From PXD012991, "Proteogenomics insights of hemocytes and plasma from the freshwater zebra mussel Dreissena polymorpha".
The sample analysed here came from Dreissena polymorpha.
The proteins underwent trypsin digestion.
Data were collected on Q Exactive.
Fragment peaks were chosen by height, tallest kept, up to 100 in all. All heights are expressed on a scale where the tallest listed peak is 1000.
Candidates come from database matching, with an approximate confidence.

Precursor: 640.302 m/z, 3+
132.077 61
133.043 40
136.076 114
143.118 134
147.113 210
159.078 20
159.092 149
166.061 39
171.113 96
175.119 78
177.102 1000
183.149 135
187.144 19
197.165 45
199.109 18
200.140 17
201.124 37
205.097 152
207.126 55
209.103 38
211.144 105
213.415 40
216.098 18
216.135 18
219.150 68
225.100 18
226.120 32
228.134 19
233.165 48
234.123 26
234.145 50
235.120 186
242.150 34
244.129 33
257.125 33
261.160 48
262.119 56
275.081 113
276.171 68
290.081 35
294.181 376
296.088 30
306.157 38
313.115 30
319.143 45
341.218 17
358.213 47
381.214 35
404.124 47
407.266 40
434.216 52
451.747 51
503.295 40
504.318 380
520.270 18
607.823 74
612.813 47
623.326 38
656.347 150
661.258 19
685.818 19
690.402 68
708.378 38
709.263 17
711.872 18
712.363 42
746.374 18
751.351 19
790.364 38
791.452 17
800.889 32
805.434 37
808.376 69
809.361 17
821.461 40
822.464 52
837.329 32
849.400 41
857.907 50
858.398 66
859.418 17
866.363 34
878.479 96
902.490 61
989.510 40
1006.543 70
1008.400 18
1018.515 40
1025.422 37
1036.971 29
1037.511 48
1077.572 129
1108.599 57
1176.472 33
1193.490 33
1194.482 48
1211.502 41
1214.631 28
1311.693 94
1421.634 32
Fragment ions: 133.043 imm(C(cam)) | 147.113 y1 | 159.092 imm(W) | 177.102 a2 | 183.149 int. PI-CO | 205.097 b2 | 207.126 int. PH-CO | 209.103 int. HA | 211.144 int. PI | 216.098 int. QS | 233.165 int. IF-CO | 234.123 int. FN-CO | 235.120 int. PH | 261.160 int. IF | 262.119 int. FN | 275.081 int. NC(cam) | 276.171 y2-H2O | 290.081 int. C(cam)E | 294.181 y2 | 306.157 int. PHA | 319.143 b3 | 358.213 int. PIF | 404.124 int. NC(cam)E | 407.266 y3 | 434.216 int. PHAQ | 504.318 y4 | 607.823 y10²⁺ | 656.347 y11²⁺ | 690.402 y5 | 711.872 y12-H2O²⁺ | 712.363 y12-NH3²⁺ | 791.452 y6 | 800.889 y13²⁺ | 849.400 y14-NH3²⁺ | 857.907 y14²⁺ | 878.479 y7 | 989.510 y8-NH3 | 1006.543 y8 | 1077.572 y9 | 1211.502 b11-H2O | 1214.631 y10 | 1311.693 y11
Best hit: GFNC(cam)EPHAQSTWPIFK 0.99
Modified residues: carbamidomethylation on C4; Chemical formula: C88H123N23O24S; Calculated mass: 1917.8832 Da; Backbone bonds with an ion: 13 of 15; Organism: Dreissena polymorpha; Precursor neutral mass: 1917.884 Da; Residues the ladder does not order: G1-F2, C4-E5